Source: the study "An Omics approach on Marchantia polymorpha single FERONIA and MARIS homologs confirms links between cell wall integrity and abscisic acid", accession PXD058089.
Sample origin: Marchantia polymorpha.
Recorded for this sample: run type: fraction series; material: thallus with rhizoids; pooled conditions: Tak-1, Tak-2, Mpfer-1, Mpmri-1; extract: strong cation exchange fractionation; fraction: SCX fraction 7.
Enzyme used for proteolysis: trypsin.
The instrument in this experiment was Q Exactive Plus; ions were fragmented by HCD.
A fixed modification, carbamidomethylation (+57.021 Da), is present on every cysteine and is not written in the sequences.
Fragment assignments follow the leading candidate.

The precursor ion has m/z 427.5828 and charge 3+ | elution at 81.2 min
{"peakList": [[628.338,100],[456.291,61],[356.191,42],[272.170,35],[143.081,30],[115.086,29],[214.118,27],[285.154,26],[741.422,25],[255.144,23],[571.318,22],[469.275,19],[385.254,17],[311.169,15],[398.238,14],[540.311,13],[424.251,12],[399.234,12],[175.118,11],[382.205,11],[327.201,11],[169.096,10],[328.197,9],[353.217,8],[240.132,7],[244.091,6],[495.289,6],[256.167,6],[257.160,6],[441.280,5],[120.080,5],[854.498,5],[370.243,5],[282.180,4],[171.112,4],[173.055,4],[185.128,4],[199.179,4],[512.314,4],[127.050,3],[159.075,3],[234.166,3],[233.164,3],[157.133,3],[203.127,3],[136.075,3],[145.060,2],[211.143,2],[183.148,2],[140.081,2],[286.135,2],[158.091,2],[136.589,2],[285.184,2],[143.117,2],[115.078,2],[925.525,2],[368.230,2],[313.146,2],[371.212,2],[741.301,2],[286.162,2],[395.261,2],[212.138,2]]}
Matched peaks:
  115.09 a2
  136.59 y2^2
  143.08 b2
  143.12 int. LG-CO
  145.06 int. GD-CO
  157.13 int. AL-CO
  158.09 y1-NH3
  171.11 int. LG
  173.06 int. GD
  175.12 y1
  183.15 int. LP-CO
  185.13 int. AL
  211.14 int. LP
  214.12 b3
  244.09 int. GDA
  255.14 y2-NH3
  257.16 a4
  272.17 y2
  282.18 int. ALP
  285.15 b4
  286.16 y5^2
  327.20 int. AAAL
  328.20 a5
  356.19 b5
  368.23 y3-NH3
  371.21 y7^2
  385.25 y3
  456.29 y4
  512.31 a7
  540.31 b7
  571.32 y5
  628.34 y6
  741.42 y7
  854.50 y8
Suggested sequence: AAAAAALLGDALPR (confident, 99%)
Mods: none | Explained intensity: 75% | Cleavages seen: 12 of 13 | Protein match: Clu domain-containing protein (Mp_6g08800, A0AAF6BQ08) | Precursor neutral mass: 1279.727 Da | Order not shown by the fragments: none